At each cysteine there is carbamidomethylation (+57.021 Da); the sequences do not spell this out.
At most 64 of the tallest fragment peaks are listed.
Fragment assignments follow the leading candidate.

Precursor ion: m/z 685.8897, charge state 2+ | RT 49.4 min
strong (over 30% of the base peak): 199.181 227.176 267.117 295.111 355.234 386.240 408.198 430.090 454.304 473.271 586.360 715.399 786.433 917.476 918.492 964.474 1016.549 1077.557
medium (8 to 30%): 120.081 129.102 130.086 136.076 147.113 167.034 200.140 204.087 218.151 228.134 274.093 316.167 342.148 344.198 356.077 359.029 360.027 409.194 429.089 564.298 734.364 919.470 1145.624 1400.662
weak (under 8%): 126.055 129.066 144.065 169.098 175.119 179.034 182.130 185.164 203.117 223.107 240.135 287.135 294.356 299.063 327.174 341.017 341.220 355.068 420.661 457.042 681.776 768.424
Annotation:
147.113 y(1)
218.151 y(2)
386.240 y(4)
473.271 y(5)
586.360 y(6)
715.399 y(7)
786.433 y(8)
917.476 y(9)
1016.549 y(10)
227.176 b(2)
355.234 b(3)
454.304 b(4)
129.102 y(1)-H2O
130.086 y(1)-NH3
200.140 y(2)-H2O
768.424 y(8)-H2O
564.298 y(11)-NH3^2+
199.181 a(2)
169.098 PA internal
228.134 QV internal
240.135 PAA internal
341.220 IQV internal
Peptide matches:
1. LIQVMAELSPAAK (99%)
PTMs: none; Chemical formula: C61H107N15O18S; Theoretical neutral mass: 1369.7639 Da; Precursor mass error: +0.7 ppm; Bonds covered: 10 of 12; Source protein: Interferon gamma (IFNG, P01579); Taxon: Homo sapiens; Residues the ladder does not order: P10-A11

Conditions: Species sampled: Homo sapiens. Fragment ions were generated by HCD.